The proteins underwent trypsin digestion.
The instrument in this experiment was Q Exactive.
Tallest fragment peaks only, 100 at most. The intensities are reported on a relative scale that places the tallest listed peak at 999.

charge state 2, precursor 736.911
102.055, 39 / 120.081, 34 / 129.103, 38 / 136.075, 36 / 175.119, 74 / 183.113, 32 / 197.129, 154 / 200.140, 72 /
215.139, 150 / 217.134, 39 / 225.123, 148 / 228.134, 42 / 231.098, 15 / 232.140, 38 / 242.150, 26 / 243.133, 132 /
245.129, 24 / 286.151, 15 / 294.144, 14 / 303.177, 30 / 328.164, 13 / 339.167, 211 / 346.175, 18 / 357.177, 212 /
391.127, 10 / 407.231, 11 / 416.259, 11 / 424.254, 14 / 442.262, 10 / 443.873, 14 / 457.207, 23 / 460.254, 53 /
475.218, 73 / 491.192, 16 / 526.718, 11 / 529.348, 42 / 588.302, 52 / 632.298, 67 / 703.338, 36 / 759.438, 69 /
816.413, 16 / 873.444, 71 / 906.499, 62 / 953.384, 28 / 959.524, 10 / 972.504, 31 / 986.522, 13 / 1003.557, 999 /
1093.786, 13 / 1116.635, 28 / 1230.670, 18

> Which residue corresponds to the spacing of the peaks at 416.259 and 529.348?
Difference 113.089, in line with leucine or isoleucine (L/I) (residue mass 113.084).

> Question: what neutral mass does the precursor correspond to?
1471.807 Da, obtained as 2 × (m/z − 1.00728).

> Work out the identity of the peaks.
175.119 [y1 +R] | 303.177 [y2 +Q] | 416.259 [y3 +I] | 529.348 [y4 +I] | 759.438 [y6 +TE] | 906.499 [y7 +F] | 1003.557 [y8 +P] | 1116.635 [y9 +I] | 1230.670 [y10 +N] | 243.133 [b2 +EL] | 357.177 [b3 +N] | 286.151 [y2-NH3] | 986.522 [y8-NH3] | 225.123 [b2-H2O] | 339.167 [b3-H2O] | 102.055 [a1] | 215.139 [a2] | 200.140 [LN-CO internal] | 217.134 [PF-CO internal] | 228.134 [LN internal] | 231.098 [TE internal] | 242.150 [IQ internal] | 245.129 [PF internal] | 328.164 [PFT-H2O internal] | 346.175 [PFT internal] | 475.218 [PFTE internal] | 588.302 [PFTEI internal] | 120.081 [Imm-F]

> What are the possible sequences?
ELNIPFTEIIQR
Probability: 99%
Probably mixed in: SSC(cam)M(ox)PVM(ox)GVAAIVGLAGDVEGR, charge 3, m/z 736.69; its peaks: 232.140 [y2] | 460.254 [y4] | 632.298 [y6] | 703.338 [y7] | 873.444 [y9] | 972.504 [y10]